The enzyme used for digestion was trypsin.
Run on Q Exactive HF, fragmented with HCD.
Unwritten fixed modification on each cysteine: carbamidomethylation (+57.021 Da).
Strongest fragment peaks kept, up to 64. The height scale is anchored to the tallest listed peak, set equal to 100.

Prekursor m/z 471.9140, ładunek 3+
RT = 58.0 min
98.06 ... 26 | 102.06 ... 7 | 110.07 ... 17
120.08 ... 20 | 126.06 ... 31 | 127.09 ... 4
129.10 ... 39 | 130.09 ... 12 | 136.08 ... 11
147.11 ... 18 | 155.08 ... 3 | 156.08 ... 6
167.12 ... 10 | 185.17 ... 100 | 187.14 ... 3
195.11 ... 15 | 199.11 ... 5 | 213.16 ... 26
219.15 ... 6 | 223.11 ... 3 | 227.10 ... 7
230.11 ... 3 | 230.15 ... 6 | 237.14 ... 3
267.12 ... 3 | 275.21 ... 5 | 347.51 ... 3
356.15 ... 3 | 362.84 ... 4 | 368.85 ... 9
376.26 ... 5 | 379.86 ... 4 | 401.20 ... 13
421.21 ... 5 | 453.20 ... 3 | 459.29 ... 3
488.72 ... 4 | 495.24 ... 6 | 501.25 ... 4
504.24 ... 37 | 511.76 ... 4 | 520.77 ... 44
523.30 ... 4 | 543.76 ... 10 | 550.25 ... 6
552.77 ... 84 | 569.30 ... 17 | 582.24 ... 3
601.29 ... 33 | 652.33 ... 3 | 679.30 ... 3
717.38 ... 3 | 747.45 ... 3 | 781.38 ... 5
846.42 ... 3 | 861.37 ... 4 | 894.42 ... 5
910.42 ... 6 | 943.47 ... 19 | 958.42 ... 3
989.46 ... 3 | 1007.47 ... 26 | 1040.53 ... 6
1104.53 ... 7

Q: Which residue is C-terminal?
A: K (lysine).

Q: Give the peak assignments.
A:
102.06,imm. E
129.10,y(1)-18
130.09,y(1)-17
147.11,y(1)
167.12,int(PP-28)
185.17,a(2)
195.11,int(PP)
199.11,int(PE-28)
213.16,b(2)
227.10,int(PE)
230.15,int(TK)
275.21,y(2)
356.15,int(PEE)
368.85,y(9)^3
376.26,y(3)
401.20,y(10)^3
421.21,int(PPPE)
453.20,int(PPEE)
459.29,y(4)-64
495.24,y(8)-18^2
504.24,y(8)^2
520.77,y(9)-64^2
523.30,y(4)
543.76,y(9)-18^2
550.25,int(PPPEE)
552.77,y(9)^2
569.30,y(10)-64^2
582.24,int(PPEEE)
601.29,y(10)^2
652.33,y(5)
679.30,int(PPPEEE)
717.38,y(6)-64
781.38,y(6)
846.42,y(7)-64
910.42,y(7)
943.47,y(8)-64
989.46,y(8)-18
1007.47,y(8)
1040.53,y(9)-64
1104.53,y(9)

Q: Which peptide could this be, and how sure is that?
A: VLPPPEEEM(+15.99)TKK
P(correct): 99%